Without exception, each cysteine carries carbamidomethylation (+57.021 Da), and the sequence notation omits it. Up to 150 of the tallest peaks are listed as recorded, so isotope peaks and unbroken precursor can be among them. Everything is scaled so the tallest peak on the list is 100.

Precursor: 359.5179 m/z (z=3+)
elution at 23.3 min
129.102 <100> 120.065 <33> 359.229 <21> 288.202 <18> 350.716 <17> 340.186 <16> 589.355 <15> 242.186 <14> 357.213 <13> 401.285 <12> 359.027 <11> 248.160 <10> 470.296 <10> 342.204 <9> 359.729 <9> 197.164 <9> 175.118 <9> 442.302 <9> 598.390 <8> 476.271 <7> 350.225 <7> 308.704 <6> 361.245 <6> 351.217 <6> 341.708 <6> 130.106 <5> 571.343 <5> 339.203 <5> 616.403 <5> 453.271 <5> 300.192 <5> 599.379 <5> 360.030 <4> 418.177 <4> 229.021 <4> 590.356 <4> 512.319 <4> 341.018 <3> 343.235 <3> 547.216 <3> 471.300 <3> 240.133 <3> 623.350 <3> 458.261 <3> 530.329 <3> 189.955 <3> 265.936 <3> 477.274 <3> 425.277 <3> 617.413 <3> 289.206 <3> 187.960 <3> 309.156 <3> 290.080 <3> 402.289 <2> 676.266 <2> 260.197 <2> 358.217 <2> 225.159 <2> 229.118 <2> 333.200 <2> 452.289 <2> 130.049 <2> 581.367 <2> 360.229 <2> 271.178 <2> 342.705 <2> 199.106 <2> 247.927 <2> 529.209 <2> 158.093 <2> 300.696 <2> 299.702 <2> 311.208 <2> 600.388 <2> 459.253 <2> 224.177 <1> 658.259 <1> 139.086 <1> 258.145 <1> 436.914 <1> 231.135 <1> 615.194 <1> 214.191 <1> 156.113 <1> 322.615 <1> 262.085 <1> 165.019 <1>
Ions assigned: y1-NH3 (158.093) | y1 (175.118) | b2-H2O (240.133) | b2 (258.145) | y2-NH3 (271.178) | y2 (288.202) | y2 iso1 (289.206) | y3 (401.285) | y3 iso1 (402.289) | b3 (418.177) | y4-H2O (512.319) | b4-H2O (529.209) | y4 (530.329) | b4 (547.216) | b5 (676.266)
Proposed peptide: KECEEIIR - probable
Elemental formula: C44H77N13O16S
Theoretical neutral mass: 1075.5332 Da
Mass error: -1.2 ppm
Matched intensity: 13%
Bonds covered: 6 of 7
Neutral mass: 1075.532 Da
Order not fixed by the main ion series: K1-E2

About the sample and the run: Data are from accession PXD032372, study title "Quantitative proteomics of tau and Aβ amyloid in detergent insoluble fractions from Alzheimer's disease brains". The sample analysed here came from Homo sapiens. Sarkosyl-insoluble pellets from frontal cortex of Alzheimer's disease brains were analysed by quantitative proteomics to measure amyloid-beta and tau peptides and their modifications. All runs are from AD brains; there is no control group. The sample: material: frontal cortex; clinical group: Alzheimer's disease. Protease for the digest: Lys-N. The fragmentation method was HCD, and the measurements were made on Orbitrap Eclipse.